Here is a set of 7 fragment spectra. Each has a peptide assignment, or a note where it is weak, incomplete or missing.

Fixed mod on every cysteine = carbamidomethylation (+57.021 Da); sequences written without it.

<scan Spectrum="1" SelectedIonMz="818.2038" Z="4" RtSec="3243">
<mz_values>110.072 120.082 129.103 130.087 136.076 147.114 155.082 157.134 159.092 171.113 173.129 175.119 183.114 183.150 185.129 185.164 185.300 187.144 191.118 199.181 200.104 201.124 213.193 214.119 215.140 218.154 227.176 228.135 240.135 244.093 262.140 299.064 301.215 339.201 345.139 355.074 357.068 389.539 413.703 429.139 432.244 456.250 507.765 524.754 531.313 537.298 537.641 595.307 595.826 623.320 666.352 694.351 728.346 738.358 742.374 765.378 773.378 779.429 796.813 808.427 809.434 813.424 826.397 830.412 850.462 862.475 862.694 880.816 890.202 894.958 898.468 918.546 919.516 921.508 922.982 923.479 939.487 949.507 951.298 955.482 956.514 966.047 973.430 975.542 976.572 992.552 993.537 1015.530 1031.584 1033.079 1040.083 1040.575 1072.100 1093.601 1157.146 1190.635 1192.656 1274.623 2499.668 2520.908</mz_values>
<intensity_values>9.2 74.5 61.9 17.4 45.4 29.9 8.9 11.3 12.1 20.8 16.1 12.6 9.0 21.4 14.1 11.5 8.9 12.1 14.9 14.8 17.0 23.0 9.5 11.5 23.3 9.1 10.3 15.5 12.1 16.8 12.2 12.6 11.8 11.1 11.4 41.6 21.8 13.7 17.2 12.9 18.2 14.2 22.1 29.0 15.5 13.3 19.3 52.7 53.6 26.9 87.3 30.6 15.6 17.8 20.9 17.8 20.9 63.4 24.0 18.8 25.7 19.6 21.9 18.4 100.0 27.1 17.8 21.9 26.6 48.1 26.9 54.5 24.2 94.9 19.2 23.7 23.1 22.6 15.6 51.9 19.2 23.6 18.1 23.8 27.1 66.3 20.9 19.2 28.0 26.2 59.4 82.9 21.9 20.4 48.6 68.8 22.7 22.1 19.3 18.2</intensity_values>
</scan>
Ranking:
- QATKDAGTIAGLNVLRIIN[+0.9840]EPTAAAIAYGLDK (65%)
- QATKDAGTIAGLN[+0.9840]VLRIINEPTAAAIAYGLDK (20%)
- QATKDAGTIAGLNVLRIINEPTAAAIAYGLDK with an M+1 precursor (10%)
Peaks accounted for (best match): {"147.114": "y1", "262.140": "y2", "432.244": "y4", "595.307": "y5", "666.352": "y6", "779.429": "y7", "850.462": "y8", "921.508": "y9", "992.552": "y10", "1093.601": "y11", "1190.635": "y12", "595.826": "y12^2+", "1072.100": "y20^2+", "1157.146": "y22^2+", "1192.656": "y23^2+", "200.104": "b2", "773.378": "b8", "507.765": "b11^2+", "537.298": "b16^3+", "918.546": "b18^2+", "1040.575": "b20^2+", "129.103": "y1-18", "130.087": "y1-17", "956.514": "y18-18^2+", "939.487": "b10-18", "1031.584": "b20-18^2+", "157.134": "int(IA-28)", "171.113": "int(GL)", "185.129": "int(IA)", "187.144": "int(TI-28)", "199.181": "int(II-28)", "214.119": "int(NV)", "215.140": "int(TI)", "227.176": "int(II)", "228.135": "int(LN)", "244.093": "int(DAG)", "345.139": "int(DAGT)", "136.076": "Imm-Y"}

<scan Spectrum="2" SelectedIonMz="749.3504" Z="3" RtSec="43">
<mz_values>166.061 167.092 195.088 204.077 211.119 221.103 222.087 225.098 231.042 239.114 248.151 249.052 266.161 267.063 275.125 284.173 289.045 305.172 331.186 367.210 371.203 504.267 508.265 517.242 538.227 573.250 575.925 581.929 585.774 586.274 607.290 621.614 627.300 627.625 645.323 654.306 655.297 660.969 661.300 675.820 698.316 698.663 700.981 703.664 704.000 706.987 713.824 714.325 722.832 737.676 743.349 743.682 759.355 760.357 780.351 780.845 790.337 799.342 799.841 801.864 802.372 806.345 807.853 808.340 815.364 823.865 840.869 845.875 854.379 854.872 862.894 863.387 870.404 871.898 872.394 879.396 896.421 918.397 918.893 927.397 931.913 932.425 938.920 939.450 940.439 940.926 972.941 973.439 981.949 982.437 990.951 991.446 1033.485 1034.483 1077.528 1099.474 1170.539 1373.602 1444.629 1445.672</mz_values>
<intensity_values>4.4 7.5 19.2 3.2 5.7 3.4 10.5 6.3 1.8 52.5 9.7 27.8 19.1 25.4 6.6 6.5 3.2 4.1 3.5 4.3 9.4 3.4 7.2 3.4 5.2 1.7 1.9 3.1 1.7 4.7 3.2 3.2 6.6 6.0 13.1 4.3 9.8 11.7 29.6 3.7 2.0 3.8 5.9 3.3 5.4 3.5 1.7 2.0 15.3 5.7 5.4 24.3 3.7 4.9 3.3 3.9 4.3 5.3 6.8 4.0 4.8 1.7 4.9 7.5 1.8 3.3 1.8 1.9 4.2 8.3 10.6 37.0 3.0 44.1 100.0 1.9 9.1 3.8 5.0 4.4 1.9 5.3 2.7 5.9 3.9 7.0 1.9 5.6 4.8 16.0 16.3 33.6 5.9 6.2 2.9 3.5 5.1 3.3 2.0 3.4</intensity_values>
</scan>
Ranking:
- HKTHPSNHHHHHNHHSHK (90%)
Peaks accounted for: {"284.173": "y2", "371.203": "y3", "508.265": "y4", "645.323": "y5", "759.355": "y6", "896.421": "y7", "1033.485": "y8", "517.242": "y8^2+", "1170.539": "y9", "585.774": "y9^2+", "654.306": "y10^2+", "722.832": "y11^2+", "871.898": "y14^2+", "940.439": "y15^2+", "990.951": "y16^2+", "660.969": "y16^3+", "703.664": "y17^3+", "266.161": "b2", "367.210": "b3", "504.267": "b4", "939.450": "b8", "607.290": "b10^2+", "675.820": "b11^2+", "981.949": "b16^2+", "879.396": "y7-17", "713.824": "y11-18^2+", "714.325": "y11-17^2+", "862.894": "y14-18^2+", "863.387": "y14-17^2+", "931.913": "y15-17^2+", "982.437": "y16-17^2+", "248.151": "b2-18", "972.941": "b16-18^2+", "973.439": "b16-17^2+", "743.349": "parent-18^3+", "743.682": "parent-17^3+", "573.250": "int(PSNHH)", "704.000": "y17^3+ 13C", "991.446": "y16^2+ 13C", "1034.483": "y8 13C"}

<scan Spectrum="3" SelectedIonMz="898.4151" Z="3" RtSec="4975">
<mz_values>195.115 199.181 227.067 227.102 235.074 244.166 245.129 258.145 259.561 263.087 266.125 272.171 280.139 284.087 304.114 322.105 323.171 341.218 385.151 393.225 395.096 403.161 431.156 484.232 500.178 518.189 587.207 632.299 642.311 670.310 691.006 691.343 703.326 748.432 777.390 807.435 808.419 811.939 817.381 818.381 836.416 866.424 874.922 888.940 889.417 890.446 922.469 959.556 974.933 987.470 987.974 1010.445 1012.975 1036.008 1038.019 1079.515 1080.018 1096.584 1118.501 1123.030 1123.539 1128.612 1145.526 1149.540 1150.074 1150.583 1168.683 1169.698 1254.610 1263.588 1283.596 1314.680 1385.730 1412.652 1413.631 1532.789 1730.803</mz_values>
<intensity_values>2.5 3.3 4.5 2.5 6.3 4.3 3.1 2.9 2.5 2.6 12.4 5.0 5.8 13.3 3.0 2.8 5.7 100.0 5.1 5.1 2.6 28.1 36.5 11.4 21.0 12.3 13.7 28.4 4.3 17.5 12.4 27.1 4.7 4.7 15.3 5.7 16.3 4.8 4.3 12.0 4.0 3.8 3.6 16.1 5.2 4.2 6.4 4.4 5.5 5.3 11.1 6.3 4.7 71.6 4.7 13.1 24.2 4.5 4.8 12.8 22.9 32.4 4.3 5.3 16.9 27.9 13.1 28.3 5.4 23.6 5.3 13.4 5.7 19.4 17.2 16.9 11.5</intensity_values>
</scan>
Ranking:
- EN[+0.9840]GFSSPPQIKDEPEDDGYFVPPK (90%)
Peaks accounted for: {"244.166": "y2", "341.218": "y3", "807.435": "y7", "922.469": "y8", "1263.588": "y11", "632.299": "y11^2+", "818.381": "y14^2+", "874.922": "y15^2+", "987.470": "y17^2+", "1036.008": "y18^2+", "1079.515": "y19^2+", "1123.030": "y20^2+", "1730.803": "y15-18", "866.424": "y15-17^2+", "227.067": "b2-18", "284.087": "b3-18", "431.156": "b4-18", "518.189": "b5-18", "1283.596": "b12-18", "642.311": "b12-18^2+", "1412.652": "b13-18", "1413.631": "b13-17", "227.102": "int(EP)", "323.171": "int(PPQ)", "987.974": "y17^2+ 13C", "1080.018": "y19^2+ 13C", "1123.539": "y20^2+ 13C"}

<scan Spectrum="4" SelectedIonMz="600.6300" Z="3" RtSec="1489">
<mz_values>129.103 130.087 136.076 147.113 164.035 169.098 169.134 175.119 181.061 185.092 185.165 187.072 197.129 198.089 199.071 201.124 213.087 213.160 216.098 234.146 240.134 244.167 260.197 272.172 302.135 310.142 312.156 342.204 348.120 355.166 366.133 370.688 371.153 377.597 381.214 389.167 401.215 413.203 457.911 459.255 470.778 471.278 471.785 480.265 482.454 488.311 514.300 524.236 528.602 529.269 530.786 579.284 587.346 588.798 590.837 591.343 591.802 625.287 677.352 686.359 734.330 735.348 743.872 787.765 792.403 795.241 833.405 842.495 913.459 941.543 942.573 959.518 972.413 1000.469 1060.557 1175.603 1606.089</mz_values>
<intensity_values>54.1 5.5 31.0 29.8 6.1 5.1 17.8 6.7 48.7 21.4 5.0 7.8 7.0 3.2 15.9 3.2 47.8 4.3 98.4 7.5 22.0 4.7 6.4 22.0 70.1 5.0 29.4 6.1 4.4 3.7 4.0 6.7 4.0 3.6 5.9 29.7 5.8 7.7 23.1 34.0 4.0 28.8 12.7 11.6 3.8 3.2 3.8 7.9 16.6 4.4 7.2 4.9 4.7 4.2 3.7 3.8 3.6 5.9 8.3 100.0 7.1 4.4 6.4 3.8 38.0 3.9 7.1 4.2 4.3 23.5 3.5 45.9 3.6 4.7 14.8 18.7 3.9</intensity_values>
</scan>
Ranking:
- SQPDPVDTPTSSKPQSK with an M+1 precursor (90%)
Peaks accounted for: {"147.113": "y1", "234.146": "y2", "459.255": "y4", "587.346": "y5", "381.214": "y7^2+", "959.518": "y9", "480.265": "y9^2+", "1060.557": "y10", "530.786": "y10^2+", "1175.603": "y11", "686.359": "y13^2+", "743.872": "y14^2+", "792.403": "y15^2+", "528.602": "y15^3+", "216.098": "b2", "129.103": "y1-18", "130.087": "y1-17", "579.284": "y11-18^2+", "677.352": "y13-18^2+", "735.348": "y14-17^2+", "198.089": "b2-18", "199.071": "b2-17", "310.142": "int(PDP)", "312.156": "int(DPV)", "413.203": "int(PVDT)", "524.236": "int(PDPVD)", "625.287": "int(PDPVDT)"}

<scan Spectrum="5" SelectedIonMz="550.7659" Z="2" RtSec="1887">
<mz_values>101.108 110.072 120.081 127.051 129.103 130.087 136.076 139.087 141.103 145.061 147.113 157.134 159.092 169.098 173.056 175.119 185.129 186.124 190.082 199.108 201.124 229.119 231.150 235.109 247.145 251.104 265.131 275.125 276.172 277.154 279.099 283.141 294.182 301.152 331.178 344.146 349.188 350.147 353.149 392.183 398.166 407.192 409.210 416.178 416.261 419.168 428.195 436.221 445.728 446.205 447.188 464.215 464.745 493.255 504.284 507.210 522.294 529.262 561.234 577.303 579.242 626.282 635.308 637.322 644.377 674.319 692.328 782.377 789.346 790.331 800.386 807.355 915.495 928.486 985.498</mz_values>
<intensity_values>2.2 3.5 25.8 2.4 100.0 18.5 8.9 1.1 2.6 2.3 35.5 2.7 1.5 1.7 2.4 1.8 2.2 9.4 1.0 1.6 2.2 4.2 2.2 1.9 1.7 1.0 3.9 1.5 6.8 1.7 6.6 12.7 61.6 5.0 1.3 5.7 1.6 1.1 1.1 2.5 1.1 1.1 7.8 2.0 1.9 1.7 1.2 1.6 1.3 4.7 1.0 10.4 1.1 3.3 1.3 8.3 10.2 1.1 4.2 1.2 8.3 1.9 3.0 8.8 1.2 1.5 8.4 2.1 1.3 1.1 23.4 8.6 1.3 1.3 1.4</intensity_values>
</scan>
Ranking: unknown

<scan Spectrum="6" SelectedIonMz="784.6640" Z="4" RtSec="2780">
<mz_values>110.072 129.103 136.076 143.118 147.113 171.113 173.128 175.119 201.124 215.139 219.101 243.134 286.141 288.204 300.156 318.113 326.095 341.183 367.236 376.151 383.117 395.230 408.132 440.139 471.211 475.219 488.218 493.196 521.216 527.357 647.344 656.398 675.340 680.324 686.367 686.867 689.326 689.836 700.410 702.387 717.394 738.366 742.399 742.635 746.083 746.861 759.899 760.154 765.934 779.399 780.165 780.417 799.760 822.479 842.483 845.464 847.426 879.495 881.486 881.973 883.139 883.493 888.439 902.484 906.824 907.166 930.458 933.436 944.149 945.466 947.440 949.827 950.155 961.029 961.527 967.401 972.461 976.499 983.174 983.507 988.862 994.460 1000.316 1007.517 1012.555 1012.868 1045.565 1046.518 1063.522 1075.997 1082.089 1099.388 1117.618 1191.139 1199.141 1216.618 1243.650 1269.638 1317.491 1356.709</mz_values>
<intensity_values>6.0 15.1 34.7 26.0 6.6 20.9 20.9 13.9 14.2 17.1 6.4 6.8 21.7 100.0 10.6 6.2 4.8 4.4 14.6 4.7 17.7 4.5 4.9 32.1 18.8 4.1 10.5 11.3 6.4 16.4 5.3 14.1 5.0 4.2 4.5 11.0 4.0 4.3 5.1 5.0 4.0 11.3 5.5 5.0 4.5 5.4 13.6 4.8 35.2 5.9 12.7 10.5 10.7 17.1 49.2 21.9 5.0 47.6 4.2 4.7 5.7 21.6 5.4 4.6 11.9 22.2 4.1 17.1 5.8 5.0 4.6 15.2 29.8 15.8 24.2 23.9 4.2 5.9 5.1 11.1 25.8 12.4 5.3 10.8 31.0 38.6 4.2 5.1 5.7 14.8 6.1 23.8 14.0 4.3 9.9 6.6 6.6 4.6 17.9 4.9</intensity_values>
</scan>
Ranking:
- VADMALHYANKYNIMLVRLNSKWDLR with an M+1 precursor (90%)
Peaks accounted for: {"175.119": "y1", "288.204": "y2", "717.394": "y5", "700.410": "y11^2+", "765.934": "y12^2+", "822.479": "y13^2+", "879.495": "y14^2+", "961.029": "y15^2+", "1082.089": "y17^2+", "1117.618": "y18^2+", "1199.141": "y19^2+", "799.760": "y19^3+", "845.464": "y20^3+", "883.139": "y21^3+", "906.824": "y22^3+", "988.862": "y24^3+", "171.113": "b2", "286.141": "b3", "488.218": "b5", "738.366": "b7", "972.461": "b9", "689.326": "b12^2+", "949.827": "b24^3+", "680.324": "b12-18^2+", "143.118": "a2", "780.165": "parent-17^4+", "318.113": "int(ADM)", "110.072": "Imm-H", "136.076": "Imm-Y", "780.417": "parent-17^4+ 13C", "907.166": "y22^3+ 13C", "950.155": "b24^3+ 13C", "961.527": "y15^2+ 13C"}

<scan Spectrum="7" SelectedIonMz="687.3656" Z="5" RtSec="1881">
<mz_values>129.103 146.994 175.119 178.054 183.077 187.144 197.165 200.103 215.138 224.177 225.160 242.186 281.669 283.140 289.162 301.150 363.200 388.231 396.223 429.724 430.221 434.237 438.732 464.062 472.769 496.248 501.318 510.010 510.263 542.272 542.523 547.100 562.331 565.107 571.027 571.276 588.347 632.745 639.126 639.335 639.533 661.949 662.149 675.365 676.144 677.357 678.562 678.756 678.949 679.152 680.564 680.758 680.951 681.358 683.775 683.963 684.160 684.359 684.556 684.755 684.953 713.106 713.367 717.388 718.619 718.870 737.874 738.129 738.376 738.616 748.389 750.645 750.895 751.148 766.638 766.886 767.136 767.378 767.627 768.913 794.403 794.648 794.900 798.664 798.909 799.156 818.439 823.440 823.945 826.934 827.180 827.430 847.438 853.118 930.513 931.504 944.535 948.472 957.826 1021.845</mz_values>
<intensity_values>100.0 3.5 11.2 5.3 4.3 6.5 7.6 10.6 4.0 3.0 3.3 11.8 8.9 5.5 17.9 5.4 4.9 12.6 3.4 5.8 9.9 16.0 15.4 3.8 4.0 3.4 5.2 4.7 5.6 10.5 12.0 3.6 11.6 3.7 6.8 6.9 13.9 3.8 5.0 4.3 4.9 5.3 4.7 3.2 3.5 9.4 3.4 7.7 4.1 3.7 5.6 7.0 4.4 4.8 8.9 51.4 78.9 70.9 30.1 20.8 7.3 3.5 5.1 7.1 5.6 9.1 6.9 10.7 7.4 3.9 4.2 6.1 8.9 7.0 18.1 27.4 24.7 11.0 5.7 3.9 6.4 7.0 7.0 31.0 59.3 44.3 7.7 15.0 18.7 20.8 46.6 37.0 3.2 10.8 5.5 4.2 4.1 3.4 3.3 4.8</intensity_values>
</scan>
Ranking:
- KLKDVLLQVDDERRNAEQYKDQADKASTR (90%)
Peaks accounted for: {"175.119": "y1", "363.200": "y3", "434.237": "y4", "562.331": "y5", "281.669": "y5^2+", "677.357": "y6", "748.389": "y7", "438.732": "y8^2+", "496.248": "y9^2+", "1021.845": "y26^3+", "639.126": "y27^5+", "242.186": "b2", "853.118": "b21^3+", "957.826": "b24^3+", "429.724": "y8-18^2+", "430.221": "y8-17^2+", "224.177": "b2-18", "225.160": "b2-17", "683.963": "parent-17^5+", "684.160": "parent-17^5+ 13C", "684.359": "parent-17^5+ 13C2", "684.556": "parent-17^5+ 13C3"}

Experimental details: The sample was obtained from Homo sapiens. Digest: trypsin. The spectra were recorded with HCD fragmentation.